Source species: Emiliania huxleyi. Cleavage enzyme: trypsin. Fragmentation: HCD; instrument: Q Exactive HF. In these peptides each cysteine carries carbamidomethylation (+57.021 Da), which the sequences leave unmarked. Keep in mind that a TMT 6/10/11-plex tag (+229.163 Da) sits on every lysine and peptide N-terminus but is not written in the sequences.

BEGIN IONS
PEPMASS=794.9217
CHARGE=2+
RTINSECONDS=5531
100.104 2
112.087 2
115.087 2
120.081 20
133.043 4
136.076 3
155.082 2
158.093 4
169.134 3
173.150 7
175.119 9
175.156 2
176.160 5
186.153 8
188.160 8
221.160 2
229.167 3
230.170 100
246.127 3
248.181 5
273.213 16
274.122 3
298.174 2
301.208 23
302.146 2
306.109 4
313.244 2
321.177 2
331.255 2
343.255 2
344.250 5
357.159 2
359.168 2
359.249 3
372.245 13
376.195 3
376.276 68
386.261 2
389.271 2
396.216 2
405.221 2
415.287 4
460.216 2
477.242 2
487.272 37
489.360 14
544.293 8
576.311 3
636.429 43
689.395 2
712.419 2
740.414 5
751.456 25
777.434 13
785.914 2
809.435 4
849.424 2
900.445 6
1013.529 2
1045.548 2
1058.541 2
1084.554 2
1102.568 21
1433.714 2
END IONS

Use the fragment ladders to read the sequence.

The 2+ precursor at m/z 794.9217 corresponds to a neutral mass of 1587.829 Da.

The y ladder begins at 19.018 (water plus a proton) and is read from the C-terminus:
y1 175.119: +156.101 = R
y ion 376.195: +201.076 = perhaps N + S (order unknown)
y ion 477.242: +101.047 = T
y ion 576.311: +99.069 = V
y ion 689.395: +113.084 = L/I
y ion 849.424: +160.029 = C(+57.02)
y ion 1045.548: +196.124 = perhaps P + V (order unknown)
y ion 1102.568: +57.020 = G
Mass difference, last y ion to MH+: 486.27 = perhaps A + W, or E + Q, after taking off the terminal +229.16 (order unknown)

b series, N-terminal residue first, counted from a proton (1.007):
b1 301.208: +300.201 = A with the terminal +229.16
b2 372.245: +71.037 = A
b3 487.272: +115.027 = D
b4 544.293: +57.021 = G
b6 740.414: +196.121 = perhaps P + V (order unknown)
b7 900.445: +160.031 = C(+57.02)
b8 1013.529: +113.084 = L/I

Together the steps give AADG[gap 196.121]CLVT[gap 201.076]R, with each open stretch written as its mass. L = Leu or Ile.

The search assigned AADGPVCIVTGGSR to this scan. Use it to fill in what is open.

PV accounts for the 196.121 gap (calc. 196.121).
GGS accounts for the 201.076 gap (calc. 201.075).
Its calculated mass is 1587.824 Da, and the precursor gives 1587.829.

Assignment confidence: confident, 99%
Explained peaks:
intact tag 230.170
b3 487.272
b1 301.208
y11 1102.568
a1 273.213
b2 372.245
y1 175.119
b4 544.293
b7 900.445
a2 344.250
b6 740.414
y1-NH3 158.093
C(cam) immonium 133.043
y4 376.195
y6 576.311
y10 1045.548
y5 477.242
a6 712.419
b8 1013.529
y11-H2O 1084.554
y7 689.395
R-NH3 immonium 112.087
y4-NH3 359.168
y3-NH3 302.146
int(PVC) 357.159
y8 849.424
y5-NH3 460.216
prec-H2O^2 785.914